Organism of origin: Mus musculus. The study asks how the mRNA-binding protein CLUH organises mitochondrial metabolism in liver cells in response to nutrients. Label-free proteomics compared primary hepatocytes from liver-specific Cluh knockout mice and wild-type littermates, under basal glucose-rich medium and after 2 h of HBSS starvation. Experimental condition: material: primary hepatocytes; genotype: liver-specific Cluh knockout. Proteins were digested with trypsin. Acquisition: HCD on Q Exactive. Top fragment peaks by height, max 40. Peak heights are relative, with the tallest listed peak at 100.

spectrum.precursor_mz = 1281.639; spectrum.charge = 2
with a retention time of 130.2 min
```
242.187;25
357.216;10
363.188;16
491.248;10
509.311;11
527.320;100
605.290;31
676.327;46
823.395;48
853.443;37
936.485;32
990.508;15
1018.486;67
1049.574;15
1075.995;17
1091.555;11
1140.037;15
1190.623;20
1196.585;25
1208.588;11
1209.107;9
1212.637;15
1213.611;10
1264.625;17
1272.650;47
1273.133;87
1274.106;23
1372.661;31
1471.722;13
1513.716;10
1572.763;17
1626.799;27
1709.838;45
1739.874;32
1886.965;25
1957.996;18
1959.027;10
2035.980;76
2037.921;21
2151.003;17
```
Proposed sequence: AVLKDPNDHTVC[Carbamidomethyl]YLLFANQSEK
Confidence: 99%
Other contenders: n/a
Mods: carbamidomethylation on C12; Bonds covered: 17 of 21; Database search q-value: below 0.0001; From protein: NADH-cytochrome b5 reductase 3 (Cyb5r3, Q9DCN2); Protein positions: 193-214; Protein's organism: Mus musculus; Precursor neutral mass: 2561.263 Da
Annotation:
y3 +SEK	363.188
y4 +Q	491.248
y5 +N	605.290
y6 +A	676.327
y7 +F	823.395
y8 +L	936.485
y9 +L	1049.574
y10 +Y	1212.637
y11 +C[Carbamidomethyl]	1372.661
y12 +V	1471.722
y13 +T	1572.763
y14 +H	1709.838
y17 +PND	2035.980
y17(2+)	1018.486
y18 +D	2151.003
y18(2+)	1075.995
y19(2+) +K	1140.037
y20(2+) +L	1196.585
b5	527.320
b8 +PND	853.443
b9 +H	990.508
b10 +T	1091.555
b11 +V	1190.623
b13 +C[Carbamidomethyl]Y	1513.716
b14 +L	1626.799
b15 +L	1739.874
b16 +F	1886.965
b17 +A	1957.996
b21(2+)	1208.588
b5-H2O	509.311
prec-H2O(2+)	1272.650
prec-NH3(2+)	1273.133
int(LK)	242.187
int(LKD)	357.216